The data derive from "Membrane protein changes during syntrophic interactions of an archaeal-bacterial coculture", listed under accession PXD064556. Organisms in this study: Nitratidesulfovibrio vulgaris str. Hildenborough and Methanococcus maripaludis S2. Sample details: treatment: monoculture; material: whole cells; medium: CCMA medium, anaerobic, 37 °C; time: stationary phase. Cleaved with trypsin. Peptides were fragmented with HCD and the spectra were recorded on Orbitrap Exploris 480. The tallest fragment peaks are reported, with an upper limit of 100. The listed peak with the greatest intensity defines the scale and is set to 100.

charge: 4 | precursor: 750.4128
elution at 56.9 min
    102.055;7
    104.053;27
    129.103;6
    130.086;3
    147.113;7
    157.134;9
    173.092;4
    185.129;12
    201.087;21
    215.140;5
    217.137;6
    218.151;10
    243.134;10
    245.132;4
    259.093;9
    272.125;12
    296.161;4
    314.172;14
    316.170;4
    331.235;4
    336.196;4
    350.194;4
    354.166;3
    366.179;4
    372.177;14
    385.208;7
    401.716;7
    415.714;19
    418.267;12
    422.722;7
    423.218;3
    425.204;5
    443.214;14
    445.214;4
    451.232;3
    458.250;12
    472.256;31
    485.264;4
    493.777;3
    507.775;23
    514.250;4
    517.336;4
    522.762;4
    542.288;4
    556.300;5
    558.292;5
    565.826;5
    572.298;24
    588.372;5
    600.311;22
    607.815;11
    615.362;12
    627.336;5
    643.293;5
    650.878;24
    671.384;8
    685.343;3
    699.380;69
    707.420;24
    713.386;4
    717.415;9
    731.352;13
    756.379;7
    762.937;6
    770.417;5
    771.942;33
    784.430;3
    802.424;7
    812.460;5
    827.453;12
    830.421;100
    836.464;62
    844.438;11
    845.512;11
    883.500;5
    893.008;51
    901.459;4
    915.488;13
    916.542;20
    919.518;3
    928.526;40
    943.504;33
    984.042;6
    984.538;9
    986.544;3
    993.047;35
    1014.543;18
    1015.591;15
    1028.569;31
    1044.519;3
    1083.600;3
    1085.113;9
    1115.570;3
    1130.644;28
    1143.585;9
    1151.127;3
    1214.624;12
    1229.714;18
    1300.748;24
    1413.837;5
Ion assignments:
147.113	y1
218.151	y2
331.235	y3
418.267	y4
517.336	y5
588.372	y6
717.415	y7
845.512	y8
916.542	y9
1130.644	y11
565.826	y11++
1229.714	y12
615.362	y12++
1300.748	y13
650.878	y13++
1413.837	y14
707.420	y14++
771.942	y15++
836.464	y16++
893.008	y17++
928.526	y18++
993.047	y19++
1028.569	y20++
1085.113	y21++
600.311	b6
699.380	b7
350.194	b7++
830.421	b8
415.714	b8++
943.504	b9
472.256	b9++
1014.543	b10
507.775	b10++
1143.585	b11
572.298	b11++
1214.624	b12
607.815	b12++
129.103	y1-H2O
130.086	y1-NH3
762.937	y15-H2O++
827.453	y16-H2O++
919.518	y18-H2O++
984.042	y19-H2O++
984.538	y19-NH3++
671.384	a7
802.424	a8
986.544	a10
157.134	internal LA-CO
173.092	internal AE-CO
185.129	internal LA
201.087	internal AE
215.140	internal LE-CO
217.137	internal ML-CO
243.134	internal LE
245.132	internal ML
259.093	internal EE
272.125	internal AEA
296.161	internal LAE-H2O
314.172	internal LAE
316.170	internal MLA
354.166	internal LEE-H2O
372.177	internal LEE
385.208	internal LAEA
443.214	internal EALE
445.214	internal MLAE
485.264	internal LEEI
102.055	imm E
104.053	imm M
Shortlist:
#1 VSRDAAVMLAEALEEIAVDVAKEAVSLAK - 99%
Modified residues: none | Mass error: +5.5 ppm | Explained intensity: 86% | Cleavages seen: 22 of 28 | From protein: Archaeal histone B (HMmB, Q6LXK3) | Taxon: Methanococcus maripaludis | Neutral mass: 2997.622 Da